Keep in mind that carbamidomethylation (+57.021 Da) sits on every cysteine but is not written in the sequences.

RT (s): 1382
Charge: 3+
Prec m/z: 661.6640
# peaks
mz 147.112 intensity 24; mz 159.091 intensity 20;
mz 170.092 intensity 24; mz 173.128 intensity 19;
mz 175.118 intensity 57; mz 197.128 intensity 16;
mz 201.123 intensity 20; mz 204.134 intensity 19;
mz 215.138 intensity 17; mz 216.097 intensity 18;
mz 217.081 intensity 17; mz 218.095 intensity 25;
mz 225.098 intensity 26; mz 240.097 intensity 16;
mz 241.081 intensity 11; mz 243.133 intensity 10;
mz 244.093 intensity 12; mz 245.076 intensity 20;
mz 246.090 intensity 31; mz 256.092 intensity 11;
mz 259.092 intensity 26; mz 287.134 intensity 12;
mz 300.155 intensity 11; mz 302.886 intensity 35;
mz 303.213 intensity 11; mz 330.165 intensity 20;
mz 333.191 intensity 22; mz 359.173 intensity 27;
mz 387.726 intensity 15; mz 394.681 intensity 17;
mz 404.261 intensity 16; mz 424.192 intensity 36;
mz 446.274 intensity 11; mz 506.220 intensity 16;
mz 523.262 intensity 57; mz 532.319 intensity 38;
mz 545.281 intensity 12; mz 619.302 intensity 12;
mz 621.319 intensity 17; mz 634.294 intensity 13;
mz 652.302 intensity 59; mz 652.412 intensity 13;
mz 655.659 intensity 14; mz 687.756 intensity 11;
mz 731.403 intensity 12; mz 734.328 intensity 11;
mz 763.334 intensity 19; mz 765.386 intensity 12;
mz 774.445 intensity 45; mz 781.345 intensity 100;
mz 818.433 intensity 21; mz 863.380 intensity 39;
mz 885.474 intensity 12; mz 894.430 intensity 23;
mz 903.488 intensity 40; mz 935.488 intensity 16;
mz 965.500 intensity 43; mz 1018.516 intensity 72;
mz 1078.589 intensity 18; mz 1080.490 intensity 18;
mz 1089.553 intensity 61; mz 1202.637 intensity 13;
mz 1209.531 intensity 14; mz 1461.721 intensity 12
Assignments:
- 175.118: y1
- 303.213: y2
- 404.261: y3
- 532.319: y4
- 774.445: y6
- 387.726: y6++
- 903.488: y7
- 1018.516: y8
- 1089.553: y9
- 545.281: y9++
- 1202.637: y10
- 225.098: b2
- 424.192: b4
- 523.262: b5
- 652.302: b6
- 781.345: b7
- 894.430: b8
- 1080.490: b10
- 1209.531: b11
- 885.474: y7-H2O
- 634.294: b6-H2O
- 763.334: b7-H2O
- 655.659: parent-H2O+++
- 215.138: int(EL-CO)
- 216.097: int(SQ)
- 217.081: int(DQ(+0.98)-CO)
- 241.081: int(EE-H2O)
- 243.133: int(EL)
- 245.076: int(DQ(+0.98))
- 259.092: int(EE)
- 287.134: int(SQA)
- 300.155: int(AVE)
Shortlist:
* HSQAVEELADQ(+0.98)LEQTKR [99%]
Mass error: -0.2 ppm | Share of listed intensity explained: 59% | Protein: Myosin-9 (Myh9, Q8VDD5) | Location: 1194-1210 | Protein's organism: Mus musculus | Neutral mass: 1981.970 Da | Stretches of unproven order: H1-S2, Q3-A4, L12-E13

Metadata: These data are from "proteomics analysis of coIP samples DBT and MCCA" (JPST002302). Origin (species): Mus musculus. Sample details: treatment: anti-MCCA antibody pull-down. The peptides come from proteins digested with trypsin. The measurements used Q Exactive as the mass spectrometer and HCD for fragmentation.